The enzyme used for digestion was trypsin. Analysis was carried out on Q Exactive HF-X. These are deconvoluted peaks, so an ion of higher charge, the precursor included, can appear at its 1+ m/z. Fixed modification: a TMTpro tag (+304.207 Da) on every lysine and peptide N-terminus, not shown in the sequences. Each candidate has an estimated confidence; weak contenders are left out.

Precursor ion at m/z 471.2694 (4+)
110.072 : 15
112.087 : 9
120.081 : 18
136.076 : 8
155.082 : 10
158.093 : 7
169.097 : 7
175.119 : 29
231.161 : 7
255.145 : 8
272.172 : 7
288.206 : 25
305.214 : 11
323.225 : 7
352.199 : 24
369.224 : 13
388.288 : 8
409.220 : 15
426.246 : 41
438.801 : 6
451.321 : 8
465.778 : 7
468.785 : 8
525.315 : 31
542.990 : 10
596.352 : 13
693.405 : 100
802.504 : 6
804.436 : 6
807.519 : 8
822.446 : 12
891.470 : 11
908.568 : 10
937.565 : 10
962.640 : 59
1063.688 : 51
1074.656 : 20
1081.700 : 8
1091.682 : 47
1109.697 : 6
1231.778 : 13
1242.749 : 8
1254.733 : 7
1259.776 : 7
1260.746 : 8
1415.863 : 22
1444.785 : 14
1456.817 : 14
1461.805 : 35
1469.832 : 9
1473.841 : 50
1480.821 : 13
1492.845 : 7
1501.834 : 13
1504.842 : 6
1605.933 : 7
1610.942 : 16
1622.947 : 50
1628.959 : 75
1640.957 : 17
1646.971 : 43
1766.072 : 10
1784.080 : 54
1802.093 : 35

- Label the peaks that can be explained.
  175.119 y1, 272.172 y2, 369.224 y3, 426.246 y4, 525.315 y5, 596.352 y6, 693.405 y7, 822.446 y8, 231.161 b1++, 1456.817 b7, 158.093 y1-NH3, 255.145 y2-NH3, 352.199 y3-NH3, 409.220 y4-NH3, 804.436 y8-H2O, 891.470 y9-H3PO4, 438.801 b2-NH3++, 962.640 b3-H3PO4, 1091.682 b4-H3PO4, 1259.776 b6-H3PO4, 1415.863 b8-H3PO4, 112.087 imm(R-NH3), 305.214 tag ion

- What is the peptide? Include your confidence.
  RKS[+79.9663]EPAVGPPR (0.99)